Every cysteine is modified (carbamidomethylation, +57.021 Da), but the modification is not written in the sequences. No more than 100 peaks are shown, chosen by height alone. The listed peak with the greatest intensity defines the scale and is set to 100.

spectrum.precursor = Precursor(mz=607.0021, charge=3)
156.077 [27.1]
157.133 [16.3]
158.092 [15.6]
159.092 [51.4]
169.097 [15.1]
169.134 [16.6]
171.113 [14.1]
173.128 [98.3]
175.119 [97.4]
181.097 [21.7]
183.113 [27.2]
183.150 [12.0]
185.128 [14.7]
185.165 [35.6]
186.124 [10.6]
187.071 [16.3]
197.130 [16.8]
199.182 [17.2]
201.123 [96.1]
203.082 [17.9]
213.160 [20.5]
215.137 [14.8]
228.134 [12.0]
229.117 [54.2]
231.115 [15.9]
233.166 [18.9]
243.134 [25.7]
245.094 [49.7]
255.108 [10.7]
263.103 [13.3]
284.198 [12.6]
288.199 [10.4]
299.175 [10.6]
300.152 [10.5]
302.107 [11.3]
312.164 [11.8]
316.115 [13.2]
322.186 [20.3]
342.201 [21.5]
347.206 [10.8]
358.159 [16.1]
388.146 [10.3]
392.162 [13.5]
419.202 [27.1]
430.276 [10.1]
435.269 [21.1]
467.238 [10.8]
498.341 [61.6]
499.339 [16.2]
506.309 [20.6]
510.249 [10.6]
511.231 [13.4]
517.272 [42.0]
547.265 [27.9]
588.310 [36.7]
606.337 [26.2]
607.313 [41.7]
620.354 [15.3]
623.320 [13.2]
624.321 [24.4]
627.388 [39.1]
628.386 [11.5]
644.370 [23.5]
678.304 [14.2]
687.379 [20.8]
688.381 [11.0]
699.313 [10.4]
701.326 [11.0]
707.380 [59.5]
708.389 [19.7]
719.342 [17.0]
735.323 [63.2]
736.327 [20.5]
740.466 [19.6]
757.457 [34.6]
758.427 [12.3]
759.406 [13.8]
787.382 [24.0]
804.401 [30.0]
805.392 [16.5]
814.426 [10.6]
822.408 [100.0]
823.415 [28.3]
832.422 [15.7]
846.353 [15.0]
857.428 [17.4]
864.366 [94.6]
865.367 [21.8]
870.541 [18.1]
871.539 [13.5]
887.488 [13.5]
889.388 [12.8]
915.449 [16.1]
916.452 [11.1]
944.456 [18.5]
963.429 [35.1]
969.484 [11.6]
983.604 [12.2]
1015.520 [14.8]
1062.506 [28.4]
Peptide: QVYHLYQFIEPLLR
Match probability: 99%
Modified residues: none; Elemental formula: C88H131N21O21; Monoisotopic mass: 1817.9828 Da; Intensity explained: 19%; Backbone bonds with an ion: 7 of 13; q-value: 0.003; Protein: Methyltransferase domain-containing protein (Rmet_0871, Q1LQ19); Species: Cupriavidus metallidurans; Measured neutral mass: 1817.984 Da; Stretches of unproven order: Q1-V2, Y3-Y6, Q7-F8, P11-L12
Fragment ions: 158.092 y(1)-NH3; 175.119 y(1); 228.134 b(2); 288.199 y(2); 312.164 b(5)-H2O^2+; 435.269 y(7)-H2O^2+; 498.341 y(4); 510.249 b(4)-H2O; 511.231 b(4)-NH3; 623.320 b(5)-H2O; 624.321 b(5)-NH3; 627.388 y(5); 628.386 y(5) 13C; 740.466 y(6); 787.382 b(6)-NH3; 804.401 b(6); 814.426 b(13)-NH3^2+; 1062.506 b(8)-NH3

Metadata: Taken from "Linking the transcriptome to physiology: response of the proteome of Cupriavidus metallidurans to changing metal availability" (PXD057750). The sample material stems from Cupriavidus metallidurans CH34. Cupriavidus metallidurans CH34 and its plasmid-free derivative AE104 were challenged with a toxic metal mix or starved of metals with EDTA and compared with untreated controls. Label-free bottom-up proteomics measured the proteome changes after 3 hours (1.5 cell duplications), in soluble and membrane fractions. Conditions of this sample: medium: Tris-buffered mineral salt medium with sodium gluconate. Proteins were cut into peptides with trypsin. Instrument = Orbitrap Exploris 480; fragmentation = HCD.